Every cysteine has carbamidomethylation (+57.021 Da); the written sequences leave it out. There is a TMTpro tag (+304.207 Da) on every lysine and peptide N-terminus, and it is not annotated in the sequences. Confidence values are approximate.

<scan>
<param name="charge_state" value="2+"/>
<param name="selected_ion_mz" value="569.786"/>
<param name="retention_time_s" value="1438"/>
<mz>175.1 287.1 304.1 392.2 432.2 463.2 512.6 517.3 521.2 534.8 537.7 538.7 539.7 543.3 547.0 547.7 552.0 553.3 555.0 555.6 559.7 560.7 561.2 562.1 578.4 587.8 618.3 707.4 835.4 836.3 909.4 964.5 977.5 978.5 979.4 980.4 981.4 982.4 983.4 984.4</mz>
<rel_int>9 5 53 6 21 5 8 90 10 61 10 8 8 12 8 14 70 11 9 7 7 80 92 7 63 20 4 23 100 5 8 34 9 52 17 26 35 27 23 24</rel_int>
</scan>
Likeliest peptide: SADEQER
Match probability: 0.99
Modifications: only the fixed ones
Chemical formula: C39[13C]7H76N12[15N]2O19
Monoisotopic mass: 1137.5587 Da
Matched intensity: 48%
Bonds covered: 6 of 6
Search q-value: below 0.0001
Protein's organism: Streptomyces formicae
Stretches of unproven order: none
Fragment matches: 175.1 [y(1)]; 304.1 [y(2)]; 432.2 [y(3)]; 561.2 [y(4)]; 392.2 [b(1)]; 463.2 [b(2)]; 578.4 [b(3)]; 707.4 [b(4)]; 835.4 [b(5)]; 964.5 [b(6)]; 287.1 [y(2)-NH3]; 543.3 [y(4)-H2O]; 560.7 [precursor-H2O++]; 562.1 [y(4) iso1]; 836.3 [b(5) iso1]

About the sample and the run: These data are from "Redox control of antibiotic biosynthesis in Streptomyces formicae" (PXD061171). The analysed material came from Streptomyces formicae. Recorded for this sample: material: whole-cell biomass; medium: SFM agar; time: 5 days growth. Proteolytic enzyme: trypsin. These are CID spectra acquired on Orbitrap Eclipse. MS2 resolution: low (0.5 m/z tolerance).